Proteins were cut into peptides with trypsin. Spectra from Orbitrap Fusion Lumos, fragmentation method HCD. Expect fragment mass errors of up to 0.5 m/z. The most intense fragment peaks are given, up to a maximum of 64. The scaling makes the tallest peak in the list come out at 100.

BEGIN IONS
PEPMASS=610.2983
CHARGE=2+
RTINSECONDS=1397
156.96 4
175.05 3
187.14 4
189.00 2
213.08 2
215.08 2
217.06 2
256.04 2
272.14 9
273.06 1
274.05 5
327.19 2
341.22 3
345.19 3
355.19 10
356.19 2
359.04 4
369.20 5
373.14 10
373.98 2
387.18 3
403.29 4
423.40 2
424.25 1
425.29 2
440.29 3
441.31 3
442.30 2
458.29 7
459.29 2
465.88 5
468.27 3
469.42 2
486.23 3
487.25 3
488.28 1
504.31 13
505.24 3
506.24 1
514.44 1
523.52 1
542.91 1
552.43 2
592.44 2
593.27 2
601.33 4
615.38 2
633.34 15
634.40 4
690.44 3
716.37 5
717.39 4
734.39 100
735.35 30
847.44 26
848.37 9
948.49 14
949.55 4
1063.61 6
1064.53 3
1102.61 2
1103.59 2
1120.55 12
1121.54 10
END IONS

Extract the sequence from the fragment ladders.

Precursor m/z = 610.2983, charge = 2+, neutral mass = 1218.582 Da.

The y series is read from the C-terminus and starts from water plus a proton (19.018):
y1 175.05: +156.03 = R
y3 403.29: +228.24 = a gap that fits D + L/I, or E + V, or M + P, or N + N (order open)
y4 504.31: +101.02 = T
y5 633.34: +129.03 = E
y6 734.39: +101.05 = T
y7 847.44: +113.05 = L/I
y8 948.49: +101.05 = T
y9 1063.61: +115.12 = D
y10 1120.55: +56.94 = G
Mass difference, last y ion to MH+: 99.04 = V

From the N-terminus, the b series, with one proton (1.007) as its origin:
b 272.14: +271.13 = a gap that fits D + R (order open)
b 373.14: +101.00 = T

From these steps alone: VGDTLTET[gap 228.24]R. L is written for L/I.

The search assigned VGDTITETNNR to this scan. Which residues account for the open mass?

Gap 228.24 -> NN (228.086)
The peptide's calculated mass is 1218.584 Da.

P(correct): 99%
Peaks accounted for: 175.05 is y1; 272.14 is b3; 345.19 is a4; 355.19 is b4-H2O; 373.14 is b4; 373.98 is b4 13C; 403.29 is y3; 458.29 is a5; 468.27 is b5-H2O; 504.31 is y4; 505.24 is y4 13C; 601.33 is prec-H2O++; 615.38 is y5-H2O; 633.34 is y5; 634.40 is y5 13C; 734.39 is y6; 735.35 is y6 13C; 847.44 is y7; 848.37 is y7 13C; 948.49 is y8; 949.55 is y8 13C; 1063.61 is y9; 1064.53 is y9 13C; 1102.61 is y10-H2O; 1120.55 is y10; 1121.54 is y10 13C